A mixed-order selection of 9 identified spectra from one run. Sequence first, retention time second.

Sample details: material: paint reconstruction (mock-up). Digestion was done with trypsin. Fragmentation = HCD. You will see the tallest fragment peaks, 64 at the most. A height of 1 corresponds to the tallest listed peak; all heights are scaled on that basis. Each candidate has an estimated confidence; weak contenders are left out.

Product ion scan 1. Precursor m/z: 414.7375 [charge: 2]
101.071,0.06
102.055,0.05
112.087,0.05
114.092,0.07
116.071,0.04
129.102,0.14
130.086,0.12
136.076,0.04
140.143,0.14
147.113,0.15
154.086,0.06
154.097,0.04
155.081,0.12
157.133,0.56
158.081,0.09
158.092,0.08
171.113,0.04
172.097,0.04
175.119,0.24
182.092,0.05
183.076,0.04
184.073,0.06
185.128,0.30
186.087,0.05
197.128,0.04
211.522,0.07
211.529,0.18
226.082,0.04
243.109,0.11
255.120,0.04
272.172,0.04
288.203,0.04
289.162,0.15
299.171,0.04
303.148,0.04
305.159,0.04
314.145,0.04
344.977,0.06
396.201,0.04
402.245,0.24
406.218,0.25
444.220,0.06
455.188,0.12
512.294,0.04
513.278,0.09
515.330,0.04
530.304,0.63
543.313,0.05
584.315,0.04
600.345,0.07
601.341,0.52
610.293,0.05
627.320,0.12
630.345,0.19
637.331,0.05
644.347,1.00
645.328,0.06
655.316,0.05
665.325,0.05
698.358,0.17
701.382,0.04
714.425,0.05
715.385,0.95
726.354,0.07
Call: IANQIRN
Estimated probability: 99%
Fragment assignments:
289.162  y2+
402.245  y3+
530.304  y4+
644.347  y5+
715.385  y6+
185.128  b2+
299.171  b3+
512.294  y4-H2O+
513.278  y4-NH3+
627.320  y5-NH3+
698.358  y6-NH3+
157.133  a2+
158.092  internal AN-CO
186.087  internal AN
243.109  internal NQ
314.145  internal ANQ
101.071  imm. Q
112.087  imm. R-NH3
Eluted at 12.3 min

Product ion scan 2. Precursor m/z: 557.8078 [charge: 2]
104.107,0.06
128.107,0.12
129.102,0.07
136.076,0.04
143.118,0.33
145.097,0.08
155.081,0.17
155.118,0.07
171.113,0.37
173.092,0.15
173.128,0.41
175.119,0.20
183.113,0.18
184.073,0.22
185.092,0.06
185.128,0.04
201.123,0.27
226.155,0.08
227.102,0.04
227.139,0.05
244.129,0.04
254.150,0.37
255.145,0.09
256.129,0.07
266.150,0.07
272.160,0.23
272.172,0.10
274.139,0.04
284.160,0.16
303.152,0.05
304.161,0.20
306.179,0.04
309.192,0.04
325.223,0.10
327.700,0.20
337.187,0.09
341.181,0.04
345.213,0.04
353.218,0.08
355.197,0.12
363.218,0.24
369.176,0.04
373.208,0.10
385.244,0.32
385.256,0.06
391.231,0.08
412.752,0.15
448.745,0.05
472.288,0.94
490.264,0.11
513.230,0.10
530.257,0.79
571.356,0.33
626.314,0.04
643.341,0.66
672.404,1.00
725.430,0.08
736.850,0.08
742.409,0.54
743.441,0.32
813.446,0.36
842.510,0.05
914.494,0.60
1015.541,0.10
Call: VTTAVLPEER
Estimated probability: 99%
Fragment assignments:
175.119  y1+
304.161  y2+
530.257  y4+
643.341  y5+
742.409  y6+
813.446  y7+
914.494  y8+
1015.541  y9+
201.123  b2+
373.208  b4+
513.230  y4-NH3+
626.314  y5-NH3+
448.745  y8-H2O++
183.113  b2-H2O+
284.160  b3-H2O+
355.197  b4-H2O+
173.128  a2+
345.213  a4+
254.150  internal TAV-H2O
256.129  internal TTA-H2O
272.160  internal TAV
274.139  internal TTA
385.244  internal TAVL
Eluted at 28.5 min

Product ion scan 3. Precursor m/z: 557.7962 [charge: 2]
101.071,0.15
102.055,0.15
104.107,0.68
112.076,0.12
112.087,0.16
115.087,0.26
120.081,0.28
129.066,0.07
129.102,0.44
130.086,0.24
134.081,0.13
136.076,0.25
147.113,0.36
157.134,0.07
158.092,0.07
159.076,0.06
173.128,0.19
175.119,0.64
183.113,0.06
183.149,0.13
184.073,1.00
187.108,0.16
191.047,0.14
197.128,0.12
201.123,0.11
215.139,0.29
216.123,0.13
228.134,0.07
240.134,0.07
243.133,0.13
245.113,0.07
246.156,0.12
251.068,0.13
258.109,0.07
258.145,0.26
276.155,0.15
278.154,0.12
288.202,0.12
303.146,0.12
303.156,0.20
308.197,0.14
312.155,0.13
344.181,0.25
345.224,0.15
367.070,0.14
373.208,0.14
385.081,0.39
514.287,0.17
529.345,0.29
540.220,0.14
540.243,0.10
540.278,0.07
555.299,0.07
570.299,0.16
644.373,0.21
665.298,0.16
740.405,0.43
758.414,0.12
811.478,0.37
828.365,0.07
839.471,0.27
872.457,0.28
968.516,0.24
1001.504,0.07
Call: IENNN[+0.9840]ALVAR
Estimated probability: 98%
Fragment assignments:
175.119  y1+
246.156  y2+
345.224  y3+
529.345  y5+
644.373  y6+
758.414  y7+
872.457  y8+
1001.504  y9+
243.133  b2+
158.092  y1-NH3+
215.139  a2+
102.055  imm. E
112.087  imm. R-NH3
Eluted at 21.8 min

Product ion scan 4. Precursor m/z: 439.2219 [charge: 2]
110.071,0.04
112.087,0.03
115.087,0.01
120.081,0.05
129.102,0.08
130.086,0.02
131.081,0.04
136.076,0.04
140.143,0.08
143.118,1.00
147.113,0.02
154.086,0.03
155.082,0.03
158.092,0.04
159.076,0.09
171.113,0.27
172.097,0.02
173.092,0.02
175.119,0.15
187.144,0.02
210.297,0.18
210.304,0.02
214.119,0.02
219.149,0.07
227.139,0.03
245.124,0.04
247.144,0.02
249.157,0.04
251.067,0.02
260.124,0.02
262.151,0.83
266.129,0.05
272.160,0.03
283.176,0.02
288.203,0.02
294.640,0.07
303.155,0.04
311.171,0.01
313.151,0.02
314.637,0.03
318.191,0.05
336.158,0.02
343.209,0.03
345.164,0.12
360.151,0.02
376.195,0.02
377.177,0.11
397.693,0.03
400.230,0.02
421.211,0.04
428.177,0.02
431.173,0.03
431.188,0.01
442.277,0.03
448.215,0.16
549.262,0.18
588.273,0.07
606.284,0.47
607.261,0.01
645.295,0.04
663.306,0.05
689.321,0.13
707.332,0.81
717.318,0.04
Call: GITGTADSR
Estimated probability: 99%
Fragment assignments:
175.119  y1+
262.151  y2+
377.177  y3+
448.215  y4+
549.262  y5+
606.284  y6+
707.332  y7+
171.113  b2+
272.160  b3+
158.092  y1-NH3+
245.124  y2-NH3+
360.151  y3-NH3+
431.188  y4-NH3+
266.129  y5-H2O++
588.273  y6-H2O+
294.640  y6-H2O++
689.321  y7-H2O+
345.164  y7-H2O++
311.171  b4-H2O+
143.118  a2+
131.081  internal TG-CO
155.082  internal TA-H2O
159.076  internal TG
173.092  internal TA
260.124  internal TGT
112.087  imm. R-NH3
Eluted at 11.2 min

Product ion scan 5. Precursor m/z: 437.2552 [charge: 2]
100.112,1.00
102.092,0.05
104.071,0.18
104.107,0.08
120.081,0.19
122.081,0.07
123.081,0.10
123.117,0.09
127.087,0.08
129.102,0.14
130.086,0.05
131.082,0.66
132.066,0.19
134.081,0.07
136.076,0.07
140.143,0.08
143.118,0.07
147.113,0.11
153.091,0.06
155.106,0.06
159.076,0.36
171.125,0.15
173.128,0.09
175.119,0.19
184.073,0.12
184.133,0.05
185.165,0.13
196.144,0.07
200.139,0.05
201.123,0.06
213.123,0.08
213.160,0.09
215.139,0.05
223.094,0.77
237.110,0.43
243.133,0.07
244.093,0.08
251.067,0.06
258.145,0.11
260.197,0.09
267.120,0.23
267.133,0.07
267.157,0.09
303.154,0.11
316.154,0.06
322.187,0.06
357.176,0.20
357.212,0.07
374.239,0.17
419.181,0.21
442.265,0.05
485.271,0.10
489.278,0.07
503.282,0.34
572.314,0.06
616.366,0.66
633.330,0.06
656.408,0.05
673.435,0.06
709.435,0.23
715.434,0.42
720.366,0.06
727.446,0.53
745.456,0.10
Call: SAVLENLK
Estimated probability: 99%
Fragment assignments:
147.113  y1+
260.197  y2+
374.239  y3+
503.282  y4+
616.366  y5+
715.434  y6+
159.076  b2+
258.145  b3+
129.102  y1-H2O+
130.086  y1-NH3+
357.212  y3-NH3+
485.271  y4-H2O+
131.082  a2+
357.176  internal LEN
Eluted at 27.7 min

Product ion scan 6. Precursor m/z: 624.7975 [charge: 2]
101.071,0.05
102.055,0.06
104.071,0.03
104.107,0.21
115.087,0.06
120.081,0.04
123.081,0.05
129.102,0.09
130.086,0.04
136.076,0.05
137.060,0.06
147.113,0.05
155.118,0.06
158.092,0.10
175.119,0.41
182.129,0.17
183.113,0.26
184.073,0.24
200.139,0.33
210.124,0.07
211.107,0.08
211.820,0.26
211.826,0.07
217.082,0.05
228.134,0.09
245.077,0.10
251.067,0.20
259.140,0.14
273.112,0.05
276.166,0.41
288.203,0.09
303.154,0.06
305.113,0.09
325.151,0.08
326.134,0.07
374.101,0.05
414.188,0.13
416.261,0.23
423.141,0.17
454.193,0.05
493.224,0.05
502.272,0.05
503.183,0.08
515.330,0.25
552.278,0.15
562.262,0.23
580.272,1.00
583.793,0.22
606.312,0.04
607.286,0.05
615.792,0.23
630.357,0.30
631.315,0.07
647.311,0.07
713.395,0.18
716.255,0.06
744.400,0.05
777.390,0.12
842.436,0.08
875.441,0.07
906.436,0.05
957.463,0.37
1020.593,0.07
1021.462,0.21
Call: QVDQ[+0.9840]M[+15.9949]DVQLR
Estimated probability: 99%
Fragment assignments:
175.119  y1+
288.203  y2+
416.261  y3+
515.330  y4+
630.357  y5+
777.390  y6+
906.436  y7+
1021.462  y8+
228.134  b2+
158.092  y1-NH3+
713.395  y6-CH4SO+
842.436  y7-CH4SO+
957.463  y8-CH4SO+
210.124  b2-H2O+
211.107  b2-NH3+
325.151  b3-H2O+
326.134  b3-NH3+
454.193  b4-H2O+
716.255  b6-H2O+
101.071  a1+
200.139  a2+
615.792  precursor-H2O++
Eluted at 25.5 min

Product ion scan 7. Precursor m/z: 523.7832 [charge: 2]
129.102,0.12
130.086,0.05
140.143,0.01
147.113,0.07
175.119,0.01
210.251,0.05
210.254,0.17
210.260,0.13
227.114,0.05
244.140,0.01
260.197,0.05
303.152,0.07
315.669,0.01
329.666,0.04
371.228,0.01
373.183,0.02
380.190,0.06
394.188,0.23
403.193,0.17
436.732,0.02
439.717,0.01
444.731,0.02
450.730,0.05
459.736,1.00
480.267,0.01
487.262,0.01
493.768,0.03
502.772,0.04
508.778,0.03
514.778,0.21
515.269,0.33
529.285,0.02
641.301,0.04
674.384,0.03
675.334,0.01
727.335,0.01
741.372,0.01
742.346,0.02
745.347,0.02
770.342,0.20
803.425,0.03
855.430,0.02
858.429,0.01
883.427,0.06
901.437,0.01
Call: SREREQ[+0.9840]IK
Estimated probability: 99%
Fragment assignments:
147.113  y1+
260.197  y2+
674.384  y5+
803.425  y6+
480.267  y7++
244.140  b2+
373.183  b3+
529.285  b4+
329.666  b5++
394.188  b6++
450.730  b7++
129.102  y1-H2O+
130.086  y1-NH3+
371.228  y3-H2O+
227.114  b2-NH3+
641.301  b5-NH3+
770.342  b6-NH3+
883.427  b7-NH3+
514.778  precursor-H2O++
515.269  precursor-NH3++
Eluted at 6.4 min

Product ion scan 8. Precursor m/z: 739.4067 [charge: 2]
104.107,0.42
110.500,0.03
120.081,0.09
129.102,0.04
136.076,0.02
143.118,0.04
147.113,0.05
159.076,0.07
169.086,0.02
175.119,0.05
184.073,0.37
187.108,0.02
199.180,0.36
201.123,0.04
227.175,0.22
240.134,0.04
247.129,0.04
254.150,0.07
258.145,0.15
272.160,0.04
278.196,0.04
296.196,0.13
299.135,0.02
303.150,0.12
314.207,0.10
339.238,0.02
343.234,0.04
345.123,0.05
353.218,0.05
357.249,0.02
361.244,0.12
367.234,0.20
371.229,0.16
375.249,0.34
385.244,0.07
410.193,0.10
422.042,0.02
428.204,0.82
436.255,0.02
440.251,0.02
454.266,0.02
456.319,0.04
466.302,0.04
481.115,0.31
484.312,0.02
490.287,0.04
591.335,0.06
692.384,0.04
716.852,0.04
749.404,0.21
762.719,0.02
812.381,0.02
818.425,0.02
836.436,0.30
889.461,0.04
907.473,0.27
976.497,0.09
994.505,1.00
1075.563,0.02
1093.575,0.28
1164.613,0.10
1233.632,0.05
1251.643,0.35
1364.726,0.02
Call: LLSAVSASGTTETLK
Estimated probability: 99%
Fragment assignments:
147.113  y1+
361.244  y3+
490.287  y4+
591.335  y5+
692.384  y6+
749.404  y7+
836.436  y8+
907.473  y9+
994.505  y10+
1093.575  y11+
1164.613  y12+
1251.643  y13+
1364.726  y14+
227.175  b2+
314.207  b3+
385.244  b4+
484.312  b5+
129.102  y1-H2O+
343.234  y3-H2O+
818.425  y8-H2O+
889.461  y9-H2O+
976.497  y10-H2O+
1075.563  y11-H2O+
1233.632  y13-H2O+
296.196  b3-H2O+
367.234  b4-H2O+
466.302  b5-H2O+
199.180  a2+
357.249  a4+
456.319  a5+
159.076  internal SA
187.108  internal VS
201.123  internal LS
240.134  internal SAV-H2O
254.150  internal LSA-H2O
258.145  internal SAV
272.160  internal LSA
371.229  internal LSAV
Eluted at 35.8 min

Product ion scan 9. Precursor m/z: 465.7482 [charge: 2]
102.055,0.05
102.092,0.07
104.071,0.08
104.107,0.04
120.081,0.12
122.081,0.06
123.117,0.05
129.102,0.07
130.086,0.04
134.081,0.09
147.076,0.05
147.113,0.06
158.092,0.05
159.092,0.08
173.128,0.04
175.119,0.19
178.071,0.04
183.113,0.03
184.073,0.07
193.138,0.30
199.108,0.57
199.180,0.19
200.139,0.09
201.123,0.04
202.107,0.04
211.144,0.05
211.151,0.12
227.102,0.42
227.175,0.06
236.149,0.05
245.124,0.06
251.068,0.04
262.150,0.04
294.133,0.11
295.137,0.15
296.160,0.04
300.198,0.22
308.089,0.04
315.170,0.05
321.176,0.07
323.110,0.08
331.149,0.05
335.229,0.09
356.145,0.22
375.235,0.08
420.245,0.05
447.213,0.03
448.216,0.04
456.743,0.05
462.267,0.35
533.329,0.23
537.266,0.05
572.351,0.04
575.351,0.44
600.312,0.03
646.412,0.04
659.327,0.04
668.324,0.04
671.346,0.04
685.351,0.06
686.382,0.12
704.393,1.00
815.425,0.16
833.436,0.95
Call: PEELSLSR
Estimated probability: 99%
Fragment assignments:
175.119  y1+
262.150  y2+
375.235  y3+
462.267  y4+
575.351  y5+
704.393  y6+
833.436  y7+
227.102  b2+
356.145  b3+
158.092  y1-NH3+
245.124  y2-NH3+
686.382  y6-H2O+
815.425  y7-H2O+
199.108  a2+
456.743  precursor-H2O++
173.128  internal LS-CO
183.113  internal LS-H2O
201.123  internal LS
102.055  imm. E
Eluted at 26.4 min